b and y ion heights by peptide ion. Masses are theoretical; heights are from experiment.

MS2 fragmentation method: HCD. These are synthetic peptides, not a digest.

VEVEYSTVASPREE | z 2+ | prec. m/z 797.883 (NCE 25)
148.060|1 y1;
229.118|87 b2;
277.103|1 y2;
328.187|28 b3;
394.201|1 y7^2+;
433.204|3 y3;
457.229|29 b4;
488.241|1 y9^2+;
530.257|57 y4;
569.772|2 y10^2+;
617.289|74 y5;
620.293|14 b5;
634.294|1 y11^2+;
683.828|6 y12^2+;
688.326|100 y6;
707.325|5 b6;
724.357|1 b13^2+;
787.394|32 y7;
808.372|6 b7;
888.442|35 y8;
907.441|5 b8;
975.474|63 y9;
978.478|4 b9;
1065.510|2 b10;
1138.537|41 y10;
1267.580|26 y11;
1318.664|1 b12;
1366.649|15 y12;
1495.691|1 y13

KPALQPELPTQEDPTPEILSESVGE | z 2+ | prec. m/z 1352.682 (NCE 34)
148.060|4 y1;
205.082|23 y2;
226.155|16 b2;
297.192|10 b3;
304.150|12 y3;
391.182|12 y4;
410.276|12 b4;
520.225|3 y5;
538.335|91 b5;
607.257|10 y6;
635.388|3 b6;
666.862|1 b12^2+;
720.341|11 y7;
724.375|8 b13^2+;
764.430|22 b7;
772.901|3 b14^2+;
823.425|13 b15^2+;
833.425|3 y8;
871.952|2 b16^2+;
877.514|100 b8;
936.473|20 b17^2+;
974.567|3 b9;
993.015|10 b18^2+;
1049.557|4 b19^2+;
1059.520|13 y10;
1075.615|8 b10;
1093.073|1 b20^2+;
1203.673|7 b11;
1257.621|4 y12;
1332.716|6 b12;
1447.743|4 b13

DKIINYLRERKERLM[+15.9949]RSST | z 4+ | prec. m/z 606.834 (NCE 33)
120.066|70 y1;
244.129|42 b2;
357.213|32 b3;
572.329|9 b13^3+;
573.319|8 b9^2+;
597.266|28 y5;
652.346|20 y15^3+;
690.041|92 y16^3+;
727.736|100 y17^3+